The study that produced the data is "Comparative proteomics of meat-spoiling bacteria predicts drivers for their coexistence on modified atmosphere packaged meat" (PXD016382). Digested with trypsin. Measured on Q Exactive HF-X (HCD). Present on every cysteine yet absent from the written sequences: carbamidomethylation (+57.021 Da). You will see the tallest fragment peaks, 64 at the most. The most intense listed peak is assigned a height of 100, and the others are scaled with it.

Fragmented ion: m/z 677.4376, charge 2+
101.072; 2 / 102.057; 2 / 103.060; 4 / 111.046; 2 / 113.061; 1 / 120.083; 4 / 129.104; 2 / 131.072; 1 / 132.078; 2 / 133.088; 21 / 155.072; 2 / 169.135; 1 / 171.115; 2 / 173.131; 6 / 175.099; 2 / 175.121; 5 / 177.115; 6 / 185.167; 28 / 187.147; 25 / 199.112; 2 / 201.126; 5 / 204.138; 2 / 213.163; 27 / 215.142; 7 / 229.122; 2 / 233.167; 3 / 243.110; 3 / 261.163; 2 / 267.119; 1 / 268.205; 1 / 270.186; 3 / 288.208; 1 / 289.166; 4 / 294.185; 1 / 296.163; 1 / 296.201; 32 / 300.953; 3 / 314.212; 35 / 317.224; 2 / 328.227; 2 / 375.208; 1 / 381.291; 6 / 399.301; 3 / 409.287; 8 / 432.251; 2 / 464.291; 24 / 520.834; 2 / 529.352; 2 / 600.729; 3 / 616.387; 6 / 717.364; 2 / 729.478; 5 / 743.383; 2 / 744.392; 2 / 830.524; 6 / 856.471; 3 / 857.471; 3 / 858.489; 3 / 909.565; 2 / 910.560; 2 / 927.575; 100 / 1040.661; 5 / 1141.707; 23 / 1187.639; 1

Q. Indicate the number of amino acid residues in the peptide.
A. It contains 12 residues.

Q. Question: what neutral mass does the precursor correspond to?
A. Evaluating 2 × (m/z − 1.00728) gives 1352.861 Da.

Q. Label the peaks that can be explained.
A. y1 at 175.12 | y2 at 288.21 | y4 at 529.35 | y5 at 616.39 | y6 at 729.48 | y7 at 830.52 | y8 at 927.58 | y8^2+ at 464.29 | y9 at 1040.66 | y9^2+ at 520.83 | y10 at 1141.71 | b2 at 213.16 | b3 at 314.21 | y8-H2O at 909.57 | b3-H2O at 296.20 | b4-H2O at 409.29 | a2 at 185.17 | int. PT-CO at 171.12 | int. VT-CO at 173.13 | int. TL-CO at 187.15 | int. PT at 199.11 | int. VT at 201.13 | int. TL at 215.14 | imm(Q) at 101.07

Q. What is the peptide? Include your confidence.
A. LVTLPTLSQLIR
Est. probability: 0.99
Runners-up: none found

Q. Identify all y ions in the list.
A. y1, y2, y4, y5, y6, y7, y8, y9 and y10.

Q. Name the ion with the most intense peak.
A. The ion observed at m/z 927.575 is y8. It represents the last 8 residues (PTLSQLIR), charge 1+.